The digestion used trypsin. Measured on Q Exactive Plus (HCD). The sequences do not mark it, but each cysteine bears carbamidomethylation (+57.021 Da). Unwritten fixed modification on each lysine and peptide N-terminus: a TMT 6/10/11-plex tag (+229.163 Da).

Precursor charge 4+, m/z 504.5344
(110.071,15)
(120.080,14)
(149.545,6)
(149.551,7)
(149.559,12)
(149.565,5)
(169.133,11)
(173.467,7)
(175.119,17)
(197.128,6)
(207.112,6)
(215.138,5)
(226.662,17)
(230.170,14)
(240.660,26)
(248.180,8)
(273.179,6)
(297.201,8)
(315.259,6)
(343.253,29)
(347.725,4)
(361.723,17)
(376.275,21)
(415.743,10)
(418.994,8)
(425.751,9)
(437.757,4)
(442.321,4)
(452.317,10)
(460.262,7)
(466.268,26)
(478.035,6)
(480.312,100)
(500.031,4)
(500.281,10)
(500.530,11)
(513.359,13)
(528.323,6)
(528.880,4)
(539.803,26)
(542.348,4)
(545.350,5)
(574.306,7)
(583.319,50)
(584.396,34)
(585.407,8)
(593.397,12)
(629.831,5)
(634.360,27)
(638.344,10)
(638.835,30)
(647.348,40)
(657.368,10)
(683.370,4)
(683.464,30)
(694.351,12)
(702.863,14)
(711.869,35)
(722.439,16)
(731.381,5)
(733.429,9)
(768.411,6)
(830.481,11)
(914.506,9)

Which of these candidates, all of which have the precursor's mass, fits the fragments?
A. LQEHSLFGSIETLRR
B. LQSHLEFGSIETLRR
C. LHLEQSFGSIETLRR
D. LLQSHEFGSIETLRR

Candidate C, LHLEQSFGSIETLRR. Matched fragment ions of the b and y series: 7 for A, 7 for B, 18 for C and 8 for D.

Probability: 99%
What each peak is: 110.071 is immonium H | 120.080 is immonium F | 175.119 is y1 | 197.128 is internal-TL-H2O | 215.138 is internal-TL | 230.170 is intact tag | 240.660 is b2²⁺ | 273.179 is y4²⁺ | 297.201 is b3²⁺ | 315.259 is a1 | 343.253 is b1 | 361.723 is b4²⁺ | 425.751 is b5²⁺ | 437.757 is y7²⁺ | 452.317 is a2 | 460.262 is b6-H2O²⁺ | 466.268 is y8²⁺ | 480.312 is b2 | 500.031 is precursor-H2O⁴⁺ | 500.281 is precursor-NH3⁴⁺ | 500.530 is precursor-NH3⁴⁺ iso1 | 528.323 is y4-NH3 | 539.803 is y9²⁺ | 545.350 is y4 | 583.319 is y10²⁺ | 593.397 is b3 | 638.344 is y11-H2O²⁺ | 638.835 is y11-NH3²⁺ | 647.348 is y11²⁺ | 657.368 is y5-NH3 | 702.863 is y12-H2O²⁺ | 711.869 is y12²⁺ | 722.439 is b4 | 768.411 is y13²⁺ | 914.506 is y8-NH3